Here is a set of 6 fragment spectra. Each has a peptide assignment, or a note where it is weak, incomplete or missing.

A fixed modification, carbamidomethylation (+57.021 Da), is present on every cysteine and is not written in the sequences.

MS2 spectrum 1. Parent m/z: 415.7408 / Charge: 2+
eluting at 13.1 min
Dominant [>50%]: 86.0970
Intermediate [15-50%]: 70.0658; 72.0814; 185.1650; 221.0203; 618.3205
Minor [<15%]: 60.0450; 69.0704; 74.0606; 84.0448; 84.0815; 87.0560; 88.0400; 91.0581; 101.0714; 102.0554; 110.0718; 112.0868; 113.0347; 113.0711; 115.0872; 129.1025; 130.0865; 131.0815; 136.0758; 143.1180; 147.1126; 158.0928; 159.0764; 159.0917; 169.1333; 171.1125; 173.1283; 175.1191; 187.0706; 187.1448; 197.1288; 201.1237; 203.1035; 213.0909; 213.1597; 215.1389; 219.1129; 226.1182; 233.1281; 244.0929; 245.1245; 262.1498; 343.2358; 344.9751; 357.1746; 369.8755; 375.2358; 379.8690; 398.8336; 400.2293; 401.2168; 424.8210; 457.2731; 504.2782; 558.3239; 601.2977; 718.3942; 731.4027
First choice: VINELSR, 0.99
PTMs: none
Peak labels: {"175.1191": "y1 +R", "262.1498": "y2 +S", "375.2358": "y3 +L", "504.2782": "y4 +E", "618.3205": "y5 +N", "731.4027": "y6 +I", "213.1597": "b2 +VI", "158.0928": "y1-NH3", "245.1245": "y2-NH3", "601.2977": "y5-NH3", "185.1650": "a2", "173.1283": "internal-LS-CO", "201.1237": "internal-LS", "244.0929": "internal-NE", "357.1746": "internal-INE", "60.0450": "immonium S", "72.0814": "immonium V", "84.0448": "immonium E-H2O", "86.0970": "immonium L/I", "87.0560": "immonium N", "102.0554": "immonium E", "112.0868": "immonium R-NH3"}

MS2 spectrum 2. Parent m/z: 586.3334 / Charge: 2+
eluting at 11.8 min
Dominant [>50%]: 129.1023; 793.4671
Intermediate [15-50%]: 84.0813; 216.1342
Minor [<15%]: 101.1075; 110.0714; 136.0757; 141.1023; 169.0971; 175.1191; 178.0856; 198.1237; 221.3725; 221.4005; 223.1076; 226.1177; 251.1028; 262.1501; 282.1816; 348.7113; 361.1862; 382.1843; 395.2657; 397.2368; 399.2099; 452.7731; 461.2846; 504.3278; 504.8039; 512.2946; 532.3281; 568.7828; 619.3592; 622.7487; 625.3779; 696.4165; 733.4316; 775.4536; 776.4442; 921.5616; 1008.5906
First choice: YSKPALLHSR, 0.99
PTMs: none
Peak labels: {"175.1191": "y1 +R", "262.1501": "y2 +S", "399.2099": "y3 +H", "512.2946": "y4 +L", "625.3779": "y5 +L", "696.4165": "y6 +A", "348.7113": "y6^2", "793.4671": "y7 +P", "397.2368": "y7^2", "921.5616": "y8 +K", "461.2846": "y8^2", "1008.5906": "y9 +S", "504.8039": "y9^2", "251.1028": "b2 +YS", "382.1843": "y3-NH3", "775.4536": "y7-H2O", "776.4442": "y7-NH3", "452.7731": "y8-NH3^2", "361.1862": "b3-H2O", "223.1076": "a2", "141.1023": "internal-PA-CO", "169.0971": "internal-PA", "198.1237": "internal-SK-H2O", "216.1342": "internal-SK", "282.1816": "internal-PAL", "395.2657": "internal-PALL", "532.3281": "internal-PALLH", "619.3592": "internal-PALLHS", "84.0813": "immonium K-NH3", "101.1075": "immonium K", "110.0714": "immonium H", "136.0757": "immonium Y"}

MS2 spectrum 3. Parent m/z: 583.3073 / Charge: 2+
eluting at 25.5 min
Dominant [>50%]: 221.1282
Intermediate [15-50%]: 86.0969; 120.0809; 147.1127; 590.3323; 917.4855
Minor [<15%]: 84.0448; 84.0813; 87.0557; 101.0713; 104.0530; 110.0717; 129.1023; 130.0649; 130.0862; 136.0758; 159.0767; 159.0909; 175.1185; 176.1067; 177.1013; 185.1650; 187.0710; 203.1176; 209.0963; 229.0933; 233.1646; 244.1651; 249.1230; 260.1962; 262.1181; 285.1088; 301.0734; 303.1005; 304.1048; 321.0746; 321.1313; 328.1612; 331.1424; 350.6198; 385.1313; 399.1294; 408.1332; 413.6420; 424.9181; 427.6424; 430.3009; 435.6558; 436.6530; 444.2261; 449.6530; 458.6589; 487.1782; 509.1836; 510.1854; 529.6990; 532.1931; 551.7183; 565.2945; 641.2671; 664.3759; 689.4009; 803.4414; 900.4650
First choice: TFNNVCGLLK, 0.99
PTMs: only the fixed ones
Peak labels: {"147.1127": "y1 +K", "260.1962": "y2 +L", "430.3009": "y4 +GL", "590.3323": "y5 +C", "689.4009": "y6 +V", "803.4414": "y7 +N", "917.4855": "y8 +N", "249.1230": "b2 +TF", "129.1023": "y1-H2O", "130.0862": "y1-NH3", "900.4650": "y8-NH3", "221.1282": "a2", "229.0933": "internal-NN", "262.1181": "internal-FN", "328.1612": "internal-NNV", "331.1424": "internal-CGL", "444.2261": "internal-CGLL", "84.0813": "immonium K-NH3", "86.0969": "immonium L/I", "87.0557": "immonium N", "120.0809": "immonium F"}

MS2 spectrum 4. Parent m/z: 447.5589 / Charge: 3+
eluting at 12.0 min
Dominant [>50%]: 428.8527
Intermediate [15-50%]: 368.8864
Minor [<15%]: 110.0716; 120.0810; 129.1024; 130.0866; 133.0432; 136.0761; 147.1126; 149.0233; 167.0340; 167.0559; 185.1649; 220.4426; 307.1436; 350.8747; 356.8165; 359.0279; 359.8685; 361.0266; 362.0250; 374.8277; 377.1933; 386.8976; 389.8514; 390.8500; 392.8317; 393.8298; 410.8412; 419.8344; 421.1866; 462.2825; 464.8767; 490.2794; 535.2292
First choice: VLSAPNHTVDCK, 0.60
Peak labels: {"147.1126": "y1 +K", "307.1436": "y2 +C", "129.1024": "y1-H2O", "130.0866": "y1-NH3", "185.1649": "a2", "110.0716": "immonium H", "133.0432": "immonium C(cam)"}

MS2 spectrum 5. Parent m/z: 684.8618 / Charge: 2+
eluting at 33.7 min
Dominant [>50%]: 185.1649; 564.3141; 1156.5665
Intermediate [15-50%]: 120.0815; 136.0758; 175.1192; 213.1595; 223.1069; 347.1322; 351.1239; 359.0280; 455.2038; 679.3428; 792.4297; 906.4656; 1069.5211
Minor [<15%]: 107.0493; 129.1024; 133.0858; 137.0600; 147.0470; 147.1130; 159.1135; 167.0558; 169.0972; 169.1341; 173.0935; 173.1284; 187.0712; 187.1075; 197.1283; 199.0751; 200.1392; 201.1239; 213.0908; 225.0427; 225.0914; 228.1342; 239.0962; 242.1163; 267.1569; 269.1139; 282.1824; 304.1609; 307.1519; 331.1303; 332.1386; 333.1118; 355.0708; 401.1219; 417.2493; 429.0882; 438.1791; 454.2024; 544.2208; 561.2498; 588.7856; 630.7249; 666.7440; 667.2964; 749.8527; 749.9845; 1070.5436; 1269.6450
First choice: VLSYNLDFLER, 0.99
PTMs: none
Peak labels: {"175.1192": "y1 +R", "304.1609": "y2 +E", "417.2493": "y3 +L", "564.3141": "y4 +F", "679.3428": "y5 +D", "792.4297": "y6 +L", "906.4656": "y7 +N", "1069.5211": "y8 +Y", "1156.5665": "y9 +S", "1269.6450": "y10 +L", "213.1595": "b2 +VL", "282.1824": "b3-H2O", "185.1649": "a2", "173.1284": "internal-LS-CO", "200.1392": "internal-NL-CO", "201.1239": "internal-LS", "228.1342": "internal-NL", "120.0815": "immonium F", "136.0758": "immonium Y"}

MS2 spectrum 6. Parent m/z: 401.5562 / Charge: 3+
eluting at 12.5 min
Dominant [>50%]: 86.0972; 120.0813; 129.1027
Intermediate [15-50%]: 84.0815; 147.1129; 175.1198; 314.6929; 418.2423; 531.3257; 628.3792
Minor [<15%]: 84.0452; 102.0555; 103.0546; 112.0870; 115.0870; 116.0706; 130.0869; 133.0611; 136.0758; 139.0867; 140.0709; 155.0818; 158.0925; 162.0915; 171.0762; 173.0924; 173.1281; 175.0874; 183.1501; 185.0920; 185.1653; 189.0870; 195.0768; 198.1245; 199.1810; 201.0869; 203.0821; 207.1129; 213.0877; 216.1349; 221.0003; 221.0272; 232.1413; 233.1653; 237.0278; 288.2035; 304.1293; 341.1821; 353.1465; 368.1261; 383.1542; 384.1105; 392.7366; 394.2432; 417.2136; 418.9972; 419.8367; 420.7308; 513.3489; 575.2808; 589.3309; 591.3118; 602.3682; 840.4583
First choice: FSKPDPLKRD, 0.90
PTMs: none
Peak labels: {"418.2423": "y3 +KRD", "531.3257": "y4 +L", "628.3792": "y5 +P", "314.6929": "y5^2", "840.4583": "y7 +PD", "420.7308": "y7^2", "575.2808": "b5", "207.1129": "a2", "341.1821": "internal-KPD", "84.0815": "immonium K-NH3", "86.0972": "immonium L/I", "112.0870": "immonium R-NH3", "120.0813": "immonium F"}

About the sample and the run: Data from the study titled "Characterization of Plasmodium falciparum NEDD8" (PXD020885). The sample analysed here came from Saccharomyces cerevisiae. The study asks whether Plasmodium falciparum NEDD8 is a functional NEDD8 that conjugates to cullins. HA-tagged PfNEDD8 or yeast Rub1 was expressed in a Saccharomyces cerevisiae rub1 deletion strain, and anti-HA immunoprecipitates were analysed by mass spectrometry in three independent experiments. Immunoprecipitates from the wild type strain served as the negative control. Sample details: strain: BY4741; material: anti-HA immunoprecipitate of cell lysate; genotype: wild type; treatment: anti-HA immunoprecipitation; medium: YPD; extract: in-gel tryptic digest. The peptides come from proteins digested with trypsin. Note that the data were acquired on Q Exactive HF with HCD fragmentation.